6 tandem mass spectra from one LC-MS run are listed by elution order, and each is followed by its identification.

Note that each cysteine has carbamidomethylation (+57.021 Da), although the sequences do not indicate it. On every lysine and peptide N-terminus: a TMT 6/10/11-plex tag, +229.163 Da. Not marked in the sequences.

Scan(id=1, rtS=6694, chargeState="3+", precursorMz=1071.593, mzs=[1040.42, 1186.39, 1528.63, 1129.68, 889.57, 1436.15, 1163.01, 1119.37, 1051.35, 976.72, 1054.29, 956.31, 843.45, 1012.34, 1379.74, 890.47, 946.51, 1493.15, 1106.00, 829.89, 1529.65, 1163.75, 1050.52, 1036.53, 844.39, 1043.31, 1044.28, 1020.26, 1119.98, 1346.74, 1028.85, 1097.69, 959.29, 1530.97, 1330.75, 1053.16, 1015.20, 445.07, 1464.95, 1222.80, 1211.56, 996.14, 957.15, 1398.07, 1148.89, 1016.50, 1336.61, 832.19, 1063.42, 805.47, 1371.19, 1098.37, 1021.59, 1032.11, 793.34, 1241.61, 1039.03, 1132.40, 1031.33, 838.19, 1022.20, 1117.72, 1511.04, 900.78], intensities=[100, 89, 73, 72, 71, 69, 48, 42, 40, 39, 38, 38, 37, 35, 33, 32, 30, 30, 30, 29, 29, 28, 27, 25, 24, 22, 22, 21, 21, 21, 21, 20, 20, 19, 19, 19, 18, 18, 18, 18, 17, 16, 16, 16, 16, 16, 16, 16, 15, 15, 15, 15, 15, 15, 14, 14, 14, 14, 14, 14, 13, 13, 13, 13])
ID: LSGINEIPRPFSPPVTSNTSPPPAAPLAR - 90%
Molecular formula: C142[13C]4H235N38[15N]O42
Share of listed intensity explained: 24%
Backbone bonds with an ion: 5 of 28
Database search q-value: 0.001
Protein match: F-BAR domain only protein 2 (FCHO2, Q0JRZ9)
Protein positions: 477-505
Order not shown by the fragments: S2-E6, I7-V15, T16-T19, P21-R29
Peak annotations: b6 843.45; b6 M+1 844.39; y9 889.57; y9 M+1 890.47; b16-H2O++ 959.29; y10 976.72; b19++ 1119.37; b20++ 1163.01; y14 1379.74; y28++ 1436.15; b28-H2O++ 1511.04

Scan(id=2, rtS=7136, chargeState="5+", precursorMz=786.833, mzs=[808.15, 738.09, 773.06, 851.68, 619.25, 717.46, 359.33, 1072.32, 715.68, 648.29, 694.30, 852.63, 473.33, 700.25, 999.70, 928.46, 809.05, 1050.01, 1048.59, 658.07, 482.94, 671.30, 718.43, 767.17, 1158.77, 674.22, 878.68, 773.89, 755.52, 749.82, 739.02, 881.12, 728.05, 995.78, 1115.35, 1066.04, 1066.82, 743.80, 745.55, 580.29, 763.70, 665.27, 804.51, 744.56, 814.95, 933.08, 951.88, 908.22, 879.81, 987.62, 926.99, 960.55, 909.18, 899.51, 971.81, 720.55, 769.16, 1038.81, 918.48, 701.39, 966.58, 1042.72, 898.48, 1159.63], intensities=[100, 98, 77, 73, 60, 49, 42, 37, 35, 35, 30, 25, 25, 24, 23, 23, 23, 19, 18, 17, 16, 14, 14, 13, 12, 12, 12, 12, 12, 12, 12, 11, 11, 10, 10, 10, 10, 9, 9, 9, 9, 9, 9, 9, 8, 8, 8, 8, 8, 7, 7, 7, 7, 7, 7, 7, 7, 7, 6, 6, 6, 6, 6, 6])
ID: KYTLPPGVDPTQVSSSLSPEGTLTVEAPM[Oxidation]PK - 99%
Molecular formula: C167[13C]12H292N37[15N]3O55S
Share of listed intensity explained: 35%
Backbone bonds with an ion: 12 of 30
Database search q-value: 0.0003
Protein match: Heat shock protein beta-1 (HSPB1, P04792)
Protein positions: 141-171
Order not shown by the fragments: K1-L4, P5-V8, P10-Q12, P19-A27, P28-M29, P30-K31
Peak annotations: y4++ or y1-NH3 359.33; y2 473.33; b4++ 482.94; b8++ 658.07; b9++ 715.68; y4 717.46; y4 M+1 718.43; y13++ 808.15; b3 or y14++ 851.68; b12++ 878.68; y15++ 908.22; y16++ 951.88; b14++ 971.81; y18++ 1038.81; b17++ 1115.35; b6 or b18++ 1158.77

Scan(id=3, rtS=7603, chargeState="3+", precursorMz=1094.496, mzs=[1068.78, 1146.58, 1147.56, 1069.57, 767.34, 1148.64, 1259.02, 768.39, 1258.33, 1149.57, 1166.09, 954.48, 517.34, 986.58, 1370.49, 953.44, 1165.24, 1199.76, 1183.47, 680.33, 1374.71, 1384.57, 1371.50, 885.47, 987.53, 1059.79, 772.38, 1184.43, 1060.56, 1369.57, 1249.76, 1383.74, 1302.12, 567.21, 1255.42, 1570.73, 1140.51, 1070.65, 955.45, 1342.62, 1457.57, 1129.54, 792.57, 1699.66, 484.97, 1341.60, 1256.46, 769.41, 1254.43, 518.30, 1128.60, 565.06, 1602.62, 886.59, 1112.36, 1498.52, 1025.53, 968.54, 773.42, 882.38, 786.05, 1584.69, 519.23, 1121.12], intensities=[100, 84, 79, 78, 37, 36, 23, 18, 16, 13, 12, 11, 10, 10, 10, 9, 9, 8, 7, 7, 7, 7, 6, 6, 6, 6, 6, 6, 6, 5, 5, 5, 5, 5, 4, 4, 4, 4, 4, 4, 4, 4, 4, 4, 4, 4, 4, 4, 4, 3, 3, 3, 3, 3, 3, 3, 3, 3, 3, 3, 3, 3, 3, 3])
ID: AASPSELTCPPGWEWEDDAWSYDINR - 90%
Molecular formula: C143[13C]4H206N35[15N]O48S
Share of listed intensity explained: 45%
Backbone bonds with an ion: 10 of 25
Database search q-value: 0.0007
Protein match: Myoferlin (MYOF, Q9NZM1)
Protein positions: 961-986
Order not shown by the fragments: A1-E6, P10-W13, E14-E16, D17-A19, D23-R26
Peak annotations: y4 517.34; y4 M+1 518.30; y5 680.33; y6 767.34; y6 M+1 768.39; b6 772.38; b6 M+1 773.42; b13++ 792.57; b7 885.47; b7 M+1 886.59; y7 953.44; b8-H2O 968.54; b8 986.58; b8 M+1 987.53; y17++ 1068.78; b9-H2O 1128.60; b9 1146.58; b19++ 1165.24; y10 1254.43; b20++ 1258.33

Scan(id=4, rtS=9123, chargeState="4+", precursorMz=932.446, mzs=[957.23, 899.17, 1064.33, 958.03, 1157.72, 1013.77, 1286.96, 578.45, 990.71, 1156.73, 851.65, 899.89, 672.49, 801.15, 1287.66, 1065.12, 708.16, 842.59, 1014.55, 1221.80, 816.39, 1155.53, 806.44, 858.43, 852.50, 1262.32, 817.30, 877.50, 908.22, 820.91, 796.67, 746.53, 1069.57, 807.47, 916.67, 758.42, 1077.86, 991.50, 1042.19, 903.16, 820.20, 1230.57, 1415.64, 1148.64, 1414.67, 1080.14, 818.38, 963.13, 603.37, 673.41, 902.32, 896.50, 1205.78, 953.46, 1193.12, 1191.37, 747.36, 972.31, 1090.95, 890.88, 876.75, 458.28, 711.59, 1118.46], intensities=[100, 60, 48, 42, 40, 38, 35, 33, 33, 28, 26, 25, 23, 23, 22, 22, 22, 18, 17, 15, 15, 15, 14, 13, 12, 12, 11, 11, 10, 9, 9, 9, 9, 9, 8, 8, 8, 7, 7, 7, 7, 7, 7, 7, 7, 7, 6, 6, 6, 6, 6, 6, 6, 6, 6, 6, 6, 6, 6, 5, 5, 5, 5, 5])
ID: DFNSIFSDMGAWTLPSHPPELPGPESETPGER - 90%
Molecular formula: C163[13C]4H245N40[15N]O54S
Share of listed intensity explained: 39%
Backbone bonds with an ion: 10 of 31
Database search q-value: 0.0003
Protein match: HCLS1-associated protein X-1 (HAX1, O00165)
Protein positions: 87-118
Order not shown by the fragments: D1-I5, S7-D8, M9-G10, P15-H17, P18-T28, P29-R32
Peak annotations: y4 458.28; a3 or y11++ 578.45; b10++ 672.49; y7-NH3 758.42; y15++ 796.67; b12++ 801.15; b5 806.44; b5 M+1 807.47; y24+++ 858.43; b14++ or y17++ 908.22; b6 953.46; y18++ 957.23; y19++ 1013.77; y20++ 1064.33; y11 or b8 1155.53; y24++ or b21++ 1286.96; b11 1414.67; b11 M+1 1415.64

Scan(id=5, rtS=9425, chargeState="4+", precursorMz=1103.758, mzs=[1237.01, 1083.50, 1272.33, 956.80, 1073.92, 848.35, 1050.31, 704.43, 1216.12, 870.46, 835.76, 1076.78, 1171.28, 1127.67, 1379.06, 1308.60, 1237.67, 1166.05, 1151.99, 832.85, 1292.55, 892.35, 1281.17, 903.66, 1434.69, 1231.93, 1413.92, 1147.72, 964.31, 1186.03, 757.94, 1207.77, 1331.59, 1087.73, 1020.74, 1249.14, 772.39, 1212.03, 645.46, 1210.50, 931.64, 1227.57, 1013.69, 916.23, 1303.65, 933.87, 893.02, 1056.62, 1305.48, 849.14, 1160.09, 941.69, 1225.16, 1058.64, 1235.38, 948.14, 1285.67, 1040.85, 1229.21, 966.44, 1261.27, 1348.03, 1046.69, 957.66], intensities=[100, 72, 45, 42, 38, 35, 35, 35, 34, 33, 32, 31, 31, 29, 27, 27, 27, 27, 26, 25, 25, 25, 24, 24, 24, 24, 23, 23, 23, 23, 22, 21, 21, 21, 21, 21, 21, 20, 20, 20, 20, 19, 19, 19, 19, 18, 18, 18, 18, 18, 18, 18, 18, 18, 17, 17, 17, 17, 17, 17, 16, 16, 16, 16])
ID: SRDNGPDGMEPEGVIESNWNEIVDSFDDM[Oxidation]NLSESLLR - 90%
Molecular formula: C182[13C]4H288N49[15N]O70S2
Share of listed intensity explained: 15%
Backbone bonds with an ion: 8 of 36
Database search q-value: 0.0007
Protein match: Eukaryotic initiation factor 4A-I (EIF4A1, P60842)
Protein positions: 9-45
Order not shown by the fragments: S1-E12, G13-V14, I15-E16, S17-N20, I22-F26, D27-M29, N30-L31, S32-R37
Peak annotations: y6 704.43; b12++ 757.94; b14++ 835.76; y8 931.64; b16++ 956.80; b20++ 1207.77; b21++ 1272.33; y11 1308.60

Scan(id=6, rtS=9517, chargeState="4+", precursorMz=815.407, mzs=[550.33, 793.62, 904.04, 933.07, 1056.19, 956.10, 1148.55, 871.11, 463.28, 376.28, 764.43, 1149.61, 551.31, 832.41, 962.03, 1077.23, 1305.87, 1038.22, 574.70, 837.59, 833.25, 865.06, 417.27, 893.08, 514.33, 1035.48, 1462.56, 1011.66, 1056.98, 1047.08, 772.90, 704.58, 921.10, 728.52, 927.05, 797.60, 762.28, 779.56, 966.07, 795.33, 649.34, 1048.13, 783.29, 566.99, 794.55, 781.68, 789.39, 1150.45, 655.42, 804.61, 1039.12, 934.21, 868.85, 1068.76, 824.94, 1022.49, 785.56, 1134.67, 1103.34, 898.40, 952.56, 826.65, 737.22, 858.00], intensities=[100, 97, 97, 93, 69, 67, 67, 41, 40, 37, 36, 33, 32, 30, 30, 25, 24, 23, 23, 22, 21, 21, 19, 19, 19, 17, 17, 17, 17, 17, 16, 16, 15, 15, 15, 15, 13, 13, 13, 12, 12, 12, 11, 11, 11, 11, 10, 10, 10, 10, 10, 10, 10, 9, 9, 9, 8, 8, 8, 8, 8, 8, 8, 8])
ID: LM[Oxidation]SANASDLPLNIECFMNDLDVSSK - 99%
Molecular formula: C133[13C]8H230N32[15N]2O47S3
Share of listed intensity explained: 44%
Backbone bonds with an ion: 12 of 24
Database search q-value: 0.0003
Protein match: Heat shock 70 kDa protein 4L (HSPA4L, O95757)
Protein positions: 276-300
Order not shown by the fragments: L1-N5, A6-D8, P10-I13, C15-F16, N18-L20
Peak annotations: y1 376.28; y2 463.28; y3 550.33; y3 M+1 551.31; y4 649.34; b5 762.28; y5 764.43; y11++ 772.90; b13++ 793.62; y12++ 837.59; b14++ 858.00; b16++ 1011.66; b8 1035.48; y16-H2O++ 1047.08; y16++ 1056.19; b17++ 1077.23; b9 1148.55; b9 M+1 1149.61; b21++ or y21++ 1305.87

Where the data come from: Sampled organism(s): Homo sapiens. Conditions of this sample: fraction: 18. Digestion of the proteins employed trypsin. Fragmentation was carried out by CID, with Orbitrap Fusion Lumos as the instrument. MS2 resolution: low (0.5 m/z tolerance).